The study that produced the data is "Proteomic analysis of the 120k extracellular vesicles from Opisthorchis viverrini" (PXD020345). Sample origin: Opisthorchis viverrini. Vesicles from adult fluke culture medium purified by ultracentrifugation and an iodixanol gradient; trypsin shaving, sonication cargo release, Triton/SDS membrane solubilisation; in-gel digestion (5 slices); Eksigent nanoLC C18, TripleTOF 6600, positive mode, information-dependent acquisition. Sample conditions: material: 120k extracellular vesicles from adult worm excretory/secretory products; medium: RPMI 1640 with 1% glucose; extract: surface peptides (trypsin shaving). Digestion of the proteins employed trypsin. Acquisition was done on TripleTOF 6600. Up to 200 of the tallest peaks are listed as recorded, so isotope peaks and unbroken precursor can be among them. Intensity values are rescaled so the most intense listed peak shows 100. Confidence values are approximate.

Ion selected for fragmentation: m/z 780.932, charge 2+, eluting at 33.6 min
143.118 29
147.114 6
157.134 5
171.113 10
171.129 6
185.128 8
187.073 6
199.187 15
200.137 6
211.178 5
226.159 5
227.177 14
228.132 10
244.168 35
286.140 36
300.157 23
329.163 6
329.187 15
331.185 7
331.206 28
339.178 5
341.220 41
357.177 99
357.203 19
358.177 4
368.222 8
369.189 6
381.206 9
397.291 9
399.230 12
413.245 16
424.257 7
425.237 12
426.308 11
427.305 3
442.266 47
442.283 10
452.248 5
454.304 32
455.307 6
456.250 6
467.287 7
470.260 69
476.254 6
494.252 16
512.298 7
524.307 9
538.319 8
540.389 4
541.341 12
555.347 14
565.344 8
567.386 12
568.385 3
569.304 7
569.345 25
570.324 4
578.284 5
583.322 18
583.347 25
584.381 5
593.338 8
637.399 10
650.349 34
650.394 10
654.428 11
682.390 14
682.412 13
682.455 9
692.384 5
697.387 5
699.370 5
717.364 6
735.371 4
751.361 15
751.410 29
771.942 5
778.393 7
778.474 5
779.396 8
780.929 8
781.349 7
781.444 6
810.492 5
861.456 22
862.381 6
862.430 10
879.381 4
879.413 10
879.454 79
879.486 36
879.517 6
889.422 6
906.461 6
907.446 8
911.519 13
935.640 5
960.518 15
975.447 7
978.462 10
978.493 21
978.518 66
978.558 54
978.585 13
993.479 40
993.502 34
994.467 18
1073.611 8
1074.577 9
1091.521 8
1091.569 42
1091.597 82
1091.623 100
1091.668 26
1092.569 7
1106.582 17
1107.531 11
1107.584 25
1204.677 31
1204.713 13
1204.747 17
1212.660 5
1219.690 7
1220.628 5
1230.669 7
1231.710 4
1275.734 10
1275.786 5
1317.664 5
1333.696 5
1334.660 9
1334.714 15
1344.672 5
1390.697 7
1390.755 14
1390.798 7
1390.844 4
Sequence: GIDAILVQTGVYSPK, probability 99%
Modifications: none | Backbone bonds with an ion: 13 of 14 | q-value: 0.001 | From protein: HAD hydrolase family (X801_09144, A0A1S8WL38)
Labelled peaks:
y1	147.114
y2	244.168
y4	494.252
y5	593.338
y6	650.349
y7	751.410
y8	879.454
y9	978.518
y10	1091.597
y11	1204.677
y12	1275.734
y13	1390.755
b2	171.113
b3	286.140
b4	357.177
b5	470.260
b6	583.347
b7	682.412
b9	911.519
b12	1230.669
y4-H2O	476.254
y8-H2O	861.456
y8-NH3	862.430
y9-H2O	960.518
y10-H2O	1073.611
y10-NH3	1074.577
b5-H2O	452.248
b6-H2O	565.344
b12-H2O	1212.660
a2	143.118
a5	442.266
a6	555.347
precursor-H2O^2	771.942
precursor^2	780.929
internal AI-CO	157.134
internal AI	185.128
internal DA	187.073
internal IL	227.177
internal IDA	300.157
internal LVQ	341.220
internal ILVQ	454.304
b4+i	358.177
internal ILVQ+i	455.307